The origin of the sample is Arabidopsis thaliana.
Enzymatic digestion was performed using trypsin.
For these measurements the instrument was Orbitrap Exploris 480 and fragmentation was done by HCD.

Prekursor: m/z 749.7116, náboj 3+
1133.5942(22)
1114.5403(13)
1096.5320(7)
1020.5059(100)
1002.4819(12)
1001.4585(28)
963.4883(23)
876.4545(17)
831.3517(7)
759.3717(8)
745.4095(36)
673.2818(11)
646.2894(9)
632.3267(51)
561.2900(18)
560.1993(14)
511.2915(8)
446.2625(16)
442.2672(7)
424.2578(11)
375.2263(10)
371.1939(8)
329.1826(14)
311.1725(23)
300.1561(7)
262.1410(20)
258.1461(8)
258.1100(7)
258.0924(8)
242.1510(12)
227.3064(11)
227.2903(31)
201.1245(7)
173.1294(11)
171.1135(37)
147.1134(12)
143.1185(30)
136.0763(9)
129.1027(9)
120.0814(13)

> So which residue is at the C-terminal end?
That is lysine (K).

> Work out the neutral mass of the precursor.
2246.113 Da, from (m/z − 1.00728) × 3.

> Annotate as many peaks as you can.
y1 +K at 147.1134; y2 +D at 262.1410; y3 +I at 375.2263; y4 +A at 446.2625; y5 +D at 561.2900; y6 +A at 632.3267; y7 +I at 745.4095; y8 +M at 876.4545; y9 +S at 963.4883; y10 +G at 1020.5059; y11 +I at 1133.5942; b2 +AV at 171.1135; b3 +A at 242.1510; b4 +S at 329.1826; b5 +I at 442.2672; b11 at 1001.4585; b12 +L at 1114.5403; y1-H2O at 129.1027; b4-H2O at 311.1725; b5-H2O at 424.2578; b6-H2O at 511.2915; b12-H2O at 1096.5320; a2 at 143.1185; SI-CO internal at 173.1294; SI internal at 201.1245; ADA internal at 258.1100; VAS internal at 258.1461; IAD internal at 300.1561; IADA internal at 371.1939

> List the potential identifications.
AVASISAGNDDLIGSMIADAIDK (confidence 99%)

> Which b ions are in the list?
b2, b3, b4, b5, b11 and b12.

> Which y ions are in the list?
y1, y2, y3, y4, y5, y6, y7, y8, y9, y10 and y11.

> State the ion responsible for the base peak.
m/z 1020.5059: y10, the last 10 residues (GSMIADAIDK), charge 1+.